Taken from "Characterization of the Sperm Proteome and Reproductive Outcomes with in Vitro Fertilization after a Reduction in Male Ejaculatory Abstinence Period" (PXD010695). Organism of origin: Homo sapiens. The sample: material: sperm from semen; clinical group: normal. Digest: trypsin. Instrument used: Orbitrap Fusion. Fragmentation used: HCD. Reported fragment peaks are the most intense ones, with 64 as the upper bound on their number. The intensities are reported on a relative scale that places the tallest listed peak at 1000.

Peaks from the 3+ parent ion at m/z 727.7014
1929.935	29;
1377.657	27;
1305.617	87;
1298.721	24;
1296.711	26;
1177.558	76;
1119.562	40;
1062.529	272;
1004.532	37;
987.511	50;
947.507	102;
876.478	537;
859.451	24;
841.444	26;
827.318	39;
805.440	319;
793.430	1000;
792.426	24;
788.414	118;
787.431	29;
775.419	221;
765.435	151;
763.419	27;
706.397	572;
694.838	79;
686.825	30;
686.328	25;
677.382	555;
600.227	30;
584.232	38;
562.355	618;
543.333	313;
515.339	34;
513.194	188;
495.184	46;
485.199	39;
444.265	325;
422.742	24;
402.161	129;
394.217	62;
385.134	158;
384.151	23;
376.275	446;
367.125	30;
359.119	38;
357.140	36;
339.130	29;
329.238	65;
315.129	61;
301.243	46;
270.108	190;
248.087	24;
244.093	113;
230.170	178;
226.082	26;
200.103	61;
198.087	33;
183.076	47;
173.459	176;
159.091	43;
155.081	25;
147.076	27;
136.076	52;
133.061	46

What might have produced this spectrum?
[TMT6plex]-VDVYSPGDN[Deamidated]QAQDWK[TMT6plex]
Confidence in the match: confident

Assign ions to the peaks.
136.076	Imm-Y
155.081	int PG
159.091	Imm-W
200.103	int QA
230.170	tag ion
244.093	int N[Deamidated]Q
270.108	int PGD
301.243	a1
315.129	int N[Deamidated]QA
329.238	b1
357.140	int SPGD
359.119	int DN[Deamidated]Q
376.275	y1
385.134	int PGDN[Deamidated]
394.217	y4-H2O^2
444.265	b2
513.194	int PGDN[Deamidated]Q
515.339	a3
543.333	b3
562.355	y2
584.232	int PGDN[Deamidated]QA
677.382	y3
686.328	y10-NH3^2
686.825	y10-NH3^2 13C
694.838	y10^2
706.397	b4
765.435	a5
775.419	b5-H2O
787.431	y4-H2O
788.414	y4-NH3
793.430	b5
805.440	y4
859.451	y5-NH3
876.478	y5
947.507	b7
987.511	y6-NH3
1004.532	y6
1062.529	b8
1119.562	y7
1177.558	b9
1305.617	b10

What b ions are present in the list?
b1, b2, b3, b4, b5, b7, b8, b9 and b10.

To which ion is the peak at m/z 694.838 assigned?
The identity of the m/z 694.838 peak is y10^2: the last 10 residues (PGDNQAQDWK), charge 2+.